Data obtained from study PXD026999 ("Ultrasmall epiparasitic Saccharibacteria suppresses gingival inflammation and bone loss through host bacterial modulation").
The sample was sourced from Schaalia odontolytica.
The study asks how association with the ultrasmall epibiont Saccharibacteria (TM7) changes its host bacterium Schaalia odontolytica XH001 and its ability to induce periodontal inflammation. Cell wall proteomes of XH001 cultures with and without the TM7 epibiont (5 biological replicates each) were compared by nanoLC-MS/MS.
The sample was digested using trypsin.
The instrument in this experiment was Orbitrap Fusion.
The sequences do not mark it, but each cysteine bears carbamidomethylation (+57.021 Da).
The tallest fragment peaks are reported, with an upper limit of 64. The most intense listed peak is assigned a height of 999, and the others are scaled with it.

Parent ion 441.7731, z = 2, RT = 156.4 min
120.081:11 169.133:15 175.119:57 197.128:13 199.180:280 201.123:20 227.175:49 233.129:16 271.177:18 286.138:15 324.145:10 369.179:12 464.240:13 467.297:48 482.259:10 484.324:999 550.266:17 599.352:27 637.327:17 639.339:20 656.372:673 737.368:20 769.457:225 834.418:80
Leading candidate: IIGDPVLR
Confidence: confident, 99%
Cleavages seen: 5 of 7
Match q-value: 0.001
Peak annotations: PV-CO internal 169.133, y1 175.119, PV internal 197.128, a2 199.180, b2 227.175, y2-NH3 271.177, IGD internal 286.138, GDPV internal 369.179, y4-NH3 467.297, y4 484.324, y5 599.352, y6 656.372, y7 769.457